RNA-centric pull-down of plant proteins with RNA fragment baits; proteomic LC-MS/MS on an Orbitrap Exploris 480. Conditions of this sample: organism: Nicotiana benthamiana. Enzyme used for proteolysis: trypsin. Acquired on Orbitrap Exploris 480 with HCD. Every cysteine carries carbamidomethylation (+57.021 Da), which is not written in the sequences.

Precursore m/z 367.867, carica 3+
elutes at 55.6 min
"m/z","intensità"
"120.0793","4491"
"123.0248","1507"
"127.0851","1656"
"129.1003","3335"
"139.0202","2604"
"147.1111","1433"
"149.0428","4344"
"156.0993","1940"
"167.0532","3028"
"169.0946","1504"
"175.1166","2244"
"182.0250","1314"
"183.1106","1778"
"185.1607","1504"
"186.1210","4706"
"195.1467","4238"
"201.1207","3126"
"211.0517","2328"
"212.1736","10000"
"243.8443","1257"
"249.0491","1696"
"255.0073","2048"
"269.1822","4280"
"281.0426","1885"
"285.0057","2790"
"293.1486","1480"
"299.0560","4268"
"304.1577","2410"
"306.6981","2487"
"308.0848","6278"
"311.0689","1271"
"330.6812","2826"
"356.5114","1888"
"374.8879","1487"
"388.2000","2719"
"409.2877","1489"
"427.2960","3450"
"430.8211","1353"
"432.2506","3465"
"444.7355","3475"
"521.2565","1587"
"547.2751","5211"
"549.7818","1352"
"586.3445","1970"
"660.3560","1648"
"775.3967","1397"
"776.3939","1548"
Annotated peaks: y1+ = 175.1166; y2+ = 304.1577; y3+ = 432.2506; y4+ = 547.2751; y5+ = 660.3560; y5++ = 330.6812; y6+ = 775.3967; y6++ = 388.2000; y7++ = 444.7355; a2+ = 186.1210
Best candidate: NVLDIDKER - near certain
Formula: C46H80N14O17; Calculated monoisotopic mass: 1100.5826 Da; Explained intensity: 24%; Bond coverage: 7 of 8; Residues the ladder does not order: N1-V2